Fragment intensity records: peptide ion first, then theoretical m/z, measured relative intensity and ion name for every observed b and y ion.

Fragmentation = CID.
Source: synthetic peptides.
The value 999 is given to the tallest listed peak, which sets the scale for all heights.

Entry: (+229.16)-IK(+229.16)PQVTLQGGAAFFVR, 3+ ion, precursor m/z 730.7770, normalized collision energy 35
(1490.811, 119)(y14) (1265.700, 59)(y12) (1238.824, 48)(b7) (1166.632, 238)(y11) (1125.740, 48)(b6)
(1065.584, 214)(y10) (1024.692, 95)(b5) (1008.606, 119)(b15(2+)) (959.072, 107)(b14(2+)) (952.500, 606)(y9)
(925.624, 131)(b4) (924.538, 369)(y15(2+)) (885.538, 226)(b13(2+)) (824.441, 916)(y8) (812.003, 464)(b12(2+))
(776.485, 309)(b11(2+)) (767.420, 226)(y7) (745.909, 24)(y14(2+)) (740.966, 119)(b10(2+)) (712.456, 416)(b9(2+))
(710.398, 178)(y6) (700.512, 226)(b2) (697.383, 24)(y13(2+)) (683.945, 975)(b8(2+)) (639.361, 107)(y5)
(633.354, 36)(y12(2+)) (619.915, 642)(b7(2+)) (583.819, 36)(y11(2+)) (568.324, 107)(y4) (563.373, 999)(b6(2+))
(512.850, 333)(b5(2+)) (476.754, 12)(y9(2+)) (463.315, 345)(b4(2+)) (421.256, 48)(y3) (399.286, 36)(b3(2+))
(350.760, 214)(b2(2+)) (343.254, 83)(b1)

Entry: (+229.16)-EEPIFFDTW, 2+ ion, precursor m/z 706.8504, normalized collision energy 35
(1208.604, 288)(b8) (1107.556, 250)(b7) (992.529, 999)(b6) (925.445, 77)(y7) (845.461, 596)(b5)
(715.309, 96)(y5) (585.308, 38)(b3) (568.240, 327)(y4) (488.255, 134)(b2) (421.172, 346)(y3)
(359.213, 38)(b1) (306.145, 154)(y2) (205.097, 96)(y1)

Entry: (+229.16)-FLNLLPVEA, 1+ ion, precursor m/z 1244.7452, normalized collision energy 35
(1155.698, 320)(b8) (1026.655, 130)(b7) (927.586, 20)(b6) (830.534, 999)(b5) (717.450, 410)(b4)
(604.366, 200)(b3) (490.323, 30)(b2) (377.239, 20)(b1)

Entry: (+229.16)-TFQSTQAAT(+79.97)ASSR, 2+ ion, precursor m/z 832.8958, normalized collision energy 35
(1490.673, 70)(b12) (1334.574, 80)(y12) (1316.609, 60)(b10) (1245.571, 10)(b9) (1064.557, 430)(b8)
(1059.447, 150)(y10) (993.520, 260)(b7) (972.415, 50)(y9) (922.483, 290)(b6) (794.425, 260)(b5)
(743.308, 330)(y7) (693.377, 280)(b4) (672.271, 70)(y6) (667.790, 60)(y12(2+)) (606.345, 310)(b3)
(601.234, 60)(y5) (594.256, 50)(y11(2+)) (530.227, 60)(y10(2+)) (486.711, 40)(y9(2+)) (478.286, 120)(b2)
(420.220, 999)(y4) (372.158, 30)(y7(2+)) (349.183, 200)(y3) (331.218, 190)(b1) (262.151, 60)(y2)

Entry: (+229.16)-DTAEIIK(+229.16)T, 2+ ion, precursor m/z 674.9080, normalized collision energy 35
(1004.619, 130)(y7) (903.571, 90)(y6) (872.493, 130)(b6) (832.534, 90)(y5) (759.409, 160)(b5)
(703.492, 140)(y4) (646.325, 310)(b4) (615.379, 999)(b7(2+)) (590.407, 160)(y3) (517.282, 60)(b3)
(477.323, 170)(y2) (446.245, 70)(b2) (345.197, 150)(b1)

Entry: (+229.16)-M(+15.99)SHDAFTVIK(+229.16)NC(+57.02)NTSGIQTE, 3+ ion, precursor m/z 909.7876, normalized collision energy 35
(1480.726, 10)(y11) (1247.629, 20)(b9) (1240.127, 160)(b18(2+)) (1176.098, 999)(b17(2+)) (1134.545, 40)(b8)
(1123.468, 60)(y10) (1119.556, 150)(b16(2+)) (1091.045, 180)(b15(2+)) (1047.529, 180)(b14(2+)) (1035.477, 10)(b7)
(1009.425, 20)(y9) (1006.520, 20)(y16(2+)) (997.005, 160)(b13(2+)) (939.984, 60)(b12(2+)) (934.429, 30)(b6)
(859.969, 340)(b11(2+)) (849.395, 110)(y8) (846.943, 180)(y13(2+)) (802.947, 529)(b10(2+)) (797.409, 30)(y12(2+))
(787.361, 50)(b5) (740.867, 250)(y11(2+)) (735.352, 90)(y7) (716.323, 80)(b4) (634.304, 30)(y6)
(624.318, 80)(b9(2+)) (601.297, 20)(b3) (567.776, 40)(b8(2+)) (547.272, 20)(y5) (518.242, 30)(b7(2+))
(490.251, 10)(y4) (467.718, 20)(b6(2+)) (464.238, 10)(b2) (394.184, 30)(b5(2+)) (377.167, 50)(y3)
(358.665, 80)(b4(2+))

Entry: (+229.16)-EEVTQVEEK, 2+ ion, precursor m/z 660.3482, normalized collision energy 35
(1173.584, 400)(b8) (1044.541, 999)(b7) (961.484, 57)(y8) (915.498, 628)(b6) (832.441, 114)(y7)
(816.430, 942)(b5) (733.373, 171)(y6) (688.371, 257)(b4) (632.325, 457)(y5) (587.324, 542)(b3)
(504.266, 228)(y4) (488.255, 200)(b2) (416.724, 114)(y7(2+)) (405.198, 114)(y3) (359.213, 86)(b1)
(276.155, 200)(y2)

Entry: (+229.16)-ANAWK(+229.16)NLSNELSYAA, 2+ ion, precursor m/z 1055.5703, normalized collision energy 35
(1699.953, 18)(b11) (1695.890, 18)(y13) (1624.853, 18)(y12) (1586.869, 18)(b10) (1457.827, 36)(b9)
(1438.774, 36)(y11) (1343.784, 36)(b8) (1256.752, 73)(b7) (1143.667, 73)(b6) (1029.625, 164)(b5)
(1011.046, 926)(b14(2+)) (975.528, 745)(b13(2+)) (967.473, 145)(y9) (905.470, 54)(y14(2+)) (893.996, 999)(b12(2+))
(854.389, 54)(y8) (850.480, 836)(b11(2+)) (812.930, 182)(y12(2+)) (793.938, 926)(b10(2+)) (767.357, 18)(y7)
(729.417, 218)(b9(2+)) (672.367, 109)(b4) (653.314, 54)(y6) (628.879, 145)(b7(2+)) (486.287, 36)(b3)
(415.250, 36)(b2)

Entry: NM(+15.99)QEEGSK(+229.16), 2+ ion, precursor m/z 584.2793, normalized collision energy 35
(906.473, 390)(y6) (792.283, 70)(b7) (778.414, 270)(y5) (705.251, 40)(b6) (649.372, 529)(y4)
(648.229, 280)(b5) (527.258, 210)(y7(2+)) (520.329, 999)(y3) (519.187, 490)(b4) (463.308, 190)(y2)
(390.144, 90)(b3) (376.276, 549)(y1) (262.086, 230)(b2)

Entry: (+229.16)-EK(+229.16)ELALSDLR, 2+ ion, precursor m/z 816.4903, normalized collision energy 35
(1457.862, 50)(b9) (1344.777, 999)(b8) (1273.768, 30)(y9) (1229.751, 20)(b7) (1142.719, 60)(b6)
(1029.635, 60)(b5) (958.597, 50)(b4) (916.510, 30)(y8) (845.513, 90)(b3) (787.467, 110)(y7)
(729.434, 80)(b9(2+)) (716.471, 50)(b2) (674.383, 30)(y6) (672.892, 260)(b8(2+)) (637.388, 130)(y9(2+))
(615.379, 20)(b7(2+)) (603.346, 20)(y5) (571.863, 20)(b6(2+)) (515.321, 40)(b5(2+)) (490.262, 10)(y4)
(359.213, 10)(b1) (288.203, 460)(y2)

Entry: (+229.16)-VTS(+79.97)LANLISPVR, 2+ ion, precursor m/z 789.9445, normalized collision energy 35
(1404.770, 80)(b11) (1305.702, 40)(b10) (1250.650, 100)(y11) (1208.649, 40)(b9) (1149.603, 110)(y10)
(1121.617, 629)(b8) (1008.533, 210)(b7) (982.604, 999)(y9) (895.449, 220)(b6) (869.520, 509)(y8)
(798.483, 450)(y7) (781.406, 90)(b5) (710.369, 210)(b4) (684.440, 390)(y6) (625.829, 10)(y11(2+))
(597.285, 20)(b3) (575.305, 20)(y10(2+)) (571.356, 270)(y5) (458.272, 809)(y4) (430.286, 230)(b2)
(371.240, 240)(y3) (329.239, 350)(b1)

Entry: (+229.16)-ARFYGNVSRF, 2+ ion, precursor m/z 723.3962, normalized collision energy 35
(1124.605, 50)(b8) (1037.573, 50)(b7) (989.484, 110)(y8) (938.505, 30)(b6) (842.416, 50)(y7)
(824.462, 20)(b5) (767.440, 20)(b4) (679.352, 100)(y6) (640.857, 999)(b9(2+)) (622.331, 20)(y5)
(604.377, 20)(b3) (573.296, 20)(y9(2+)) (562.806, 40)(b8(2+)) (519.290, 30)(b7(2+)) (508.288, 20)(y4)
(469.756, 30)(b6(2+)) (457.308, 40)(b2) (412.734, 10)(b5(2+)) (409.219, 20)(y3) (301.207, 20)(b1)

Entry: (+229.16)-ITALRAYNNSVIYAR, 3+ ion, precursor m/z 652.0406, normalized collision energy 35
(1545.895, 10)(b12) (1432.811, 20)(b11) (1170.590, 100)(y10) (1099.553, 70)(y9) (1018.625, 10)(b7)
(936.490, 120)(y8) (890.501, 380)(b14(2+)) (855.561, 460)(b6) (822.447, 110)(y7) (806.434, 609)(y14(2+))
(784.524, 40)(b5) (773.451, 999)(b12(2+)) (755.910, 70)(y13(2+)) (720.391, 40)(y12(2+)) (716.909, 779)(b11(2+))
(708.404, 280)(y6) (667.375, 430)(b10(2+)) (663.849, 10)(y11(2+)) (628.423, 120)(b4) (623.859, 60)(b9(2+))
(621.372, 110)(y5) (566.837, 60)(b8(2+)) (522.303, 140)(y4) (515.339, 150)(b3) (509.816, 10)(b7(2+))
(444.302, 60)(b2) (428.284, 20)(b6(2+)) (409.219, 70)(y3) (392.766, 140)(b5(2+)) (343.254, 70)(b1)
(246.156, 20)(y2)